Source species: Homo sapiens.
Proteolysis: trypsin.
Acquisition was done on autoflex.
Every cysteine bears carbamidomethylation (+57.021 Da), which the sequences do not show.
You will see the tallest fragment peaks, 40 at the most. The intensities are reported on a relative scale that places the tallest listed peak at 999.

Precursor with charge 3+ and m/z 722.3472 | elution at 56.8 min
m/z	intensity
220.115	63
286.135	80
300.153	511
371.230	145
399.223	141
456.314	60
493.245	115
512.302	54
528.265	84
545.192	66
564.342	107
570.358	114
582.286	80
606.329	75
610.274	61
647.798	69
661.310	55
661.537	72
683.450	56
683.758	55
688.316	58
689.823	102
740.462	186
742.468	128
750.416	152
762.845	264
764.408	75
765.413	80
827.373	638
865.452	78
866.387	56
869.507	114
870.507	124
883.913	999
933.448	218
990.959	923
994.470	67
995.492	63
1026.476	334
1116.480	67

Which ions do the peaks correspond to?
883.913 (y14(2+)) | 990.959 (y16(2+)) | 827.373 (y13(2+)) | 300.153 (b3) | 1026.476 (y17(2+)) | 762.845 (y12(2+)) | 933.448 (y15(2+)) | 750.416 (y6) | 371.230 (a4) | 399.223 (b4) | 564.342 (y4) | 689.823 (y11-NH3(2+)) | 865.452 (y7) | 647.798 (y10(2+)) | 994.470 (y8) | 512.302 (b5)

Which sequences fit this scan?
* LADVLEETHYEN(deam)GEYIIR - 98%

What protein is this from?
cGMP-dependent protein kinase 1 (PRKG1, Q13976), residues 233 to 250.

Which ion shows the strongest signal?
Identity of m/z 883.913: y14(2+) - the last 14 residues (LEETHYENGEYIIR), charge 2+.

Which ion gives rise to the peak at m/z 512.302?
m/z 512.302 is labelled b5, which refers to the first 5 residues (LADVL), charge 1+.

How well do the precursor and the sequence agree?
The mass error is -5.8 ppm, as the calculated m/z is 722.3514.